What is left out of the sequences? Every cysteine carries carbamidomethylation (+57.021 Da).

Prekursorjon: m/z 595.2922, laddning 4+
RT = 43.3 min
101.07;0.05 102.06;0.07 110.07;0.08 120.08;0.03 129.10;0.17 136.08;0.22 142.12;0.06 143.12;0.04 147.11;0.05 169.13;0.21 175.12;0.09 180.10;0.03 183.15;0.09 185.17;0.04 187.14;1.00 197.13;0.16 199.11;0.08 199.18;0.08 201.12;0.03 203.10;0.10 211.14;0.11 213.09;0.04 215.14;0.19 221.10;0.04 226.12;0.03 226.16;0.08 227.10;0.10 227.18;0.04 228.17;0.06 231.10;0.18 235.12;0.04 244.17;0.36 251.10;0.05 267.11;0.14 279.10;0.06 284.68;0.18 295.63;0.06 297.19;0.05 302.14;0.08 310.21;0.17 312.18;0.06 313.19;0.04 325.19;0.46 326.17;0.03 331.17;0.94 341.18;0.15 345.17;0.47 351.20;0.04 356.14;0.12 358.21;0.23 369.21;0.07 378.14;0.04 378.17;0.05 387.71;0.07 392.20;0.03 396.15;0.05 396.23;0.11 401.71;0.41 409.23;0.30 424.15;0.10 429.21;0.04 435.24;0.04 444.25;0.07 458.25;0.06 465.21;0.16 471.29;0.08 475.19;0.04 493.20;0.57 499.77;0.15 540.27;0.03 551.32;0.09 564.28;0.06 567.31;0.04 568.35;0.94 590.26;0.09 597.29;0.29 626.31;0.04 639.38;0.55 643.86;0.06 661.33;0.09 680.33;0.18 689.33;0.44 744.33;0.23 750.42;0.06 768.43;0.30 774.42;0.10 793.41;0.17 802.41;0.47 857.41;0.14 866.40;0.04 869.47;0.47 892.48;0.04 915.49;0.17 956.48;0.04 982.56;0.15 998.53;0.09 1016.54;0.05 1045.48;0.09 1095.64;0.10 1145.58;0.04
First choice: TIIDKSSENGVDYVIM[Oxidation]GMPHR (confidence 0.90)
Mods: oxidation on M16 | Monoisotopic mass: 2377.1406 Da | Mass error: -0.4 ppm | Matched intensity: 24% | Cleavages seen: 9 of 20 | From protein: 2-oxoglutarate dehydrogenase complex component E1 (OGDH, Q02218) | Residues: 292-312 | Protein's organism: Homo sapiens | Measured neutral mass: 2377.140 Da | Order taken from the database: T1-I2, I3-Y13
Peak labels:
175.12	y1
312.18	y2
409.23	y3
540.27	y4
597.29	y5
744.33	y6
857.41	y7
429.21	y7(2+)
956.48	y8
215.14	b2
392.20	y3-17
680.33	y6-64
793.41	y7-64
892.48	y8-64
197.13	b2-18
310.21	b3-18
564.28	b11-17(2+)
187.14	a2
378.17	int. VDY
102.06	imm E
110.07	imm H
136.08	imm Y

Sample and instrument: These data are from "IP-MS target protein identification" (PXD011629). Sample details: material: SDS-PAGE gel band of immunoprecipitate; treatment: immunoprecipitation with monoclonal antibody; extract: antibody pull-down, in-gel digest. Cleavage enzyme: trypsin. The method of fragmentation was HCD.